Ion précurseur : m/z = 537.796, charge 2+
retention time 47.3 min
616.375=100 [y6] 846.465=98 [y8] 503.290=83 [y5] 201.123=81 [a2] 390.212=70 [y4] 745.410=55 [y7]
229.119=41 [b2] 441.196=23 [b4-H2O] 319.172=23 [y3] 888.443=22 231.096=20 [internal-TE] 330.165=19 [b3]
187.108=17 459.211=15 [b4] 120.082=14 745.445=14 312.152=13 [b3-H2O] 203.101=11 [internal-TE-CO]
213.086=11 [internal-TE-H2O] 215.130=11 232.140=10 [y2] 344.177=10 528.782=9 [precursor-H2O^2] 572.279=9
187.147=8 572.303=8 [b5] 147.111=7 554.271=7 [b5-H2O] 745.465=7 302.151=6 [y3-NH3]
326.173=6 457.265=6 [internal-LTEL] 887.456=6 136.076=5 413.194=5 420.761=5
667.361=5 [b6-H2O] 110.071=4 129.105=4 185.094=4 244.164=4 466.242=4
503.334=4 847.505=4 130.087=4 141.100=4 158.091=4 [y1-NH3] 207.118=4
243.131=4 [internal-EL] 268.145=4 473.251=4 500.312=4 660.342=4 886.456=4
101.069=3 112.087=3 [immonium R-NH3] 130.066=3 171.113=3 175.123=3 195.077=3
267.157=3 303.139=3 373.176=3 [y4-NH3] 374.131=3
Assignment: DLTELIASGR
Match confidence: 0.99
Intensity explained: 76% | Bonds covered: 7 of 9 | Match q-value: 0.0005

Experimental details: The sample was sourced from Cannabis sativa. The study asks how cadmium and zinc stress affect bast fibre formation in young hemp hypocotyls, and whether silicon protects against them. Plants were grown as control, silicon alone, cadmium, cadmium plus silicon, zinc, and zinc plus silicon, with 4 biological replicates each. Hypocotyl cell wall proteins were extracted in fractions and analysed by proteomics alongside microscopy. The sample: material: hypocotyl; treatment: cadmium + silicon. Protease used: trypsin. MS/MS on TripleTOF 6600, fragmentation by CID.